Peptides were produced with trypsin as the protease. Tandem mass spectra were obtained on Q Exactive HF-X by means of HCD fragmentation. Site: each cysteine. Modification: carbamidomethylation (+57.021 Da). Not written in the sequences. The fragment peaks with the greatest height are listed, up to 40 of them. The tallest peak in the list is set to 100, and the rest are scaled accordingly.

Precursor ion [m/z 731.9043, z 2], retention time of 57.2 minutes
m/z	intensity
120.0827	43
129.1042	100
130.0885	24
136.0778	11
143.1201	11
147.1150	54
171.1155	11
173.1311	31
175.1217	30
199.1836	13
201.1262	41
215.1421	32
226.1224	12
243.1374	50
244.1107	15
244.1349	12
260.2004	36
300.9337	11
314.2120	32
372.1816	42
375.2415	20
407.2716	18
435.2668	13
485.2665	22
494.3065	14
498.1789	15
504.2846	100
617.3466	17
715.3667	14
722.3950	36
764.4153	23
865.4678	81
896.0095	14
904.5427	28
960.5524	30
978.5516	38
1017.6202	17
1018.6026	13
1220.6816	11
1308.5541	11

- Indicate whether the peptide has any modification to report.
  No, none.

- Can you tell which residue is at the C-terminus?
  R, arginine.

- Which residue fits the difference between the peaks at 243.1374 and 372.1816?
  A difference of 129.0442 is observed; it matches glutamate (E), residue mass 129.0426.

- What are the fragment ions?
  - 175.1217: y1
- 617.3466: y5
- 764.4153: y6
- 865.4678: y7
- 978.5516: y8
- 1220.6816: y10
- 243.1374: b2
- 372.1816: b3
- 485.2665: b4
- 215.1421: a2
- 120.0827: immonium F

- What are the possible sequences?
  LEELITFINQSR (0.90)

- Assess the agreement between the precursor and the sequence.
  Compared with the calculated m/z (731.8986), the error amounts to +7.7 ppm.

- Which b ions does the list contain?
  b2, b3 and b4.

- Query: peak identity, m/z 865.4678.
  The peak at m/z 865.4678 is assigned to y7, which represents the last 7 residues (TFINQSR), charge 1+.